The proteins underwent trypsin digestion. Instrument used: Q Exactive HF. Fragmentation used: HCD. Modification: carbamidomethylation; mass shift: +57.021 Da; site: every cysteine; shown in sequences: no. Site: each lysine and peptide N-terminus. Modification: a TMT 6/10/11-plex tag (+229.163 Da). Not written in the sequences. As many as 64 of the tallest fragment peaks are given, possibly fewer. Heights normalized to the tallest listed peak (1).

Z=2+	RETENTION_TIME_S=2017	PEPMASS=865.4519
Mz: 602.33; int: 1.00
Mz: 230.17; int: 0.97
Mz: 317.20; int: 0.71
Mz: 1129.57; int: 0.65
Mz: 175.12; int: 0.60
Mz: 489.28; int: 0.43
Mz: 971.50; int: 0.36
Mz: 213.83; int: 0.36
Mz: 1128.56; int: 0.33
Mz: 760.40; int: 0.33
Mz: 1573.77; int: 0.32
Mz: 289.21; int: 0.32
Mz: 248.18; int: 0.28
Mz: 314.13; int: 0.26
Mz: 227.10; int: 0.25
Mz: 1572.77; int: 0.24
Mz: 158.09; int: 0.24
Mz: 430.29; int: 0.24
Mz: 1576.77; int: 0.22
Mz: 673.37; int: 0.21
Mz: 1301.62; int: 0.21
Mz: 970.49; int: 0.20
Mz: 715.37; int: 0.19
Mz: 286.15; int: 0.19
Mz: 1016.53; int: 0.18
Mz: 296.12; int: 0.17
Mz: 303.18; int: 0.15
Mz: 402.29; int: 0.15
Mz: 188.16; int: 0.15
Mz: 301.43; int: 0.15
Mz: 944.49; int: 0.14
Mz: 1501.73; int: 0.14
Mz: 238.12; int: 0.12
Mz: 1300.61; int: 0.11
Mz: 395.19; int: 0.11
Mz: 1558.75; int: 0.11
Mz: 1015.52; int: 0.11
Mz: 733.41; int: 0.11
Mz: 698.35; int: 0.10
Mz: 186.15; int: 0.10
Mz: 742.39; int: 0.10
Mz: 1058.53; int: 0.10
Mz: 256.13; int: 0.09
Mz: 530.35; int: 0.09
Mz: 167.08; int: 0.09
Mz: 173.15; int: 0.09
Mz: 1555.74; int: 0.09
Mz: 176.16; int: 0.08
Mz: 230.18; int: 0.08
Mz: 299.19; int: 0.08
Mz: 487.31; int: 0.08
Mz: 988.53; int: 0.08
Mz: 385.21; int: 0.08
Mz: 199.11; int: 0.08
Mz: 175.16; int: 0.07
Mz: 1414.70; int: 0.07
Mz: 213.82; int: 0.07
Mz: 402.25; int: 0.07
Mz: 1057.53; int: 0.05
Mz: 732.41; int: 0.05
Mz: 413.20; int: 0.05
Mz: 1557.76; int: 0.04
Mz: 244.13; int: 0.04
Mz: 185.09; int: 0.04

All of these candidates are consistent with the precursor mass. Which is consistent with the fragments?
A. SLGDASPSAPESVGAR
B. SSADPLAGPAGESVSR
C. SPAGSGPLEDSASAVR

A, that is, SLGDASPSAPESVGAR.

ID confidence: 0.99
Assignments: 158.09 -> y(1)-NH3 | 167.08 -> internal-SP-H2O | 175.12 -> y(1) | 185.09 -> internal-SP | 199.11 -> internal-PE-CO | 227.10 -> internal-PE | 230.17 -> tag ion | 238.12 -> internal-ASP-H2O | 244.13 -> internal-SVG | 256.13 -> internal-ASP | 286.15 -> y(3)-NH3 | 289.21 -> a(1) | 296.12 -> internal-PES-H2O | 303.18 -> y(3) | 314.13 -> internal-PES | 317.20 -> b(1) | 402.25 -> y(4) | 402.29 -> a(2) | 413.20 -> internal-PESV | 430.29 -> b(2) | 487.31 -> b(3) | 489.28 -> y(5) | 602.33 -> b(4) | 673.37 -> b(5) | 698.35 -> y(7)-NH3 | 715.37 -> y(7) | 732.41 -> a(6) | 742.39 -> b(6)-H2O | 760.40 -> b(6) | 944.49 -> b(8) | 970.49 -> y(10) | 1015.52 -> b(9) | 1057.53 -> y(11) | 1128.56 -> y(12) | 1300.61 -> y(14)